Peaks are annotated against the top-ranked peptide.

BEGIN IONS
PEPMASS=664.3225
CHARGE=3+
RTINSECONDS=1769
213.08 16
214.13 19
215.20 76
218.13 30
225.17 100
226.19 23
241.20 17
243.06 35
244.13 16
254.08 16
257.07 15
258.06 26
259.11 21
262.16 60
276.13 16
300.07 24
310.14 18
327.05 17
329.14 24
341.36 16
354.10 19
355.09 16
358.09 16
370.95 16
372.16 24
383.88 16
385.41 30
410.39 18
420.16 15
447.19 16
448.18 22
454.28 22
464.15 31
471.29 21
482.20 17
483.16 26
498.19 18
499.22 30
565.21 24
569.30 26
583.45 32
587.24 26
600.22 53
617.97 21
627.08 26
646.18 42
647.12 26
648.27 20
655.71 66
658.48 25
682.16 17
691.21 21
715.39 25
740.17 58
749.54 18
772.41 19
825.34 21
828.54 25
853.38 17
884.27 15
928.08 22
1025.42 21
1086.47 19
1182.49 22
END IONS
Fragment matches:
y2 +DK	262.16
y3 +W	448.18
y14++	884.27
b2 +HS	225.17
b5 +GSI	482.20
b6 +T	583.45
b8 +LE	825.34
b10++ +K(+70.04)N	569.30
b11++ +D	627.08
b12++ +Q	691.21
b13++ +Y	772.41
b11-H2O++	617.97
a3	254.08
precursor-H2O+++	658.48
Putative IDs:
#1 HSGSITLEK(+70.04)NDQYWDK, very likely
Mods: butyrylation on K9
Elemental formula: C88H131N23O30
Share of listed intensity explained: 25%
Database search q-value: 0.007
Protein: Oligopeptide-binding protein OppA (oppA, P24141)
Location: 225-240
Neutral mass: 1989.946 Da
Stretches of unproven order: H1-S2, G3-I5, L7-E8, K9-N10, D15-K16

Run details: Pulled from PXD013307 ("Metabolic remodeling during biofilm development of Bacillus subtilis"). Species sampled: Bacillus subtilis subsp. subtilis NCIB 3610 = ATCC 6051 = DSM 10. Sample details: strain: NCIB 3610; material: pellicle biofilm cells; time: 32 h. The protease used was trypsin. For these spectra the fragmentation method was HCD. Fragments were measured at unit resolution, so match them within 0.5 m/z.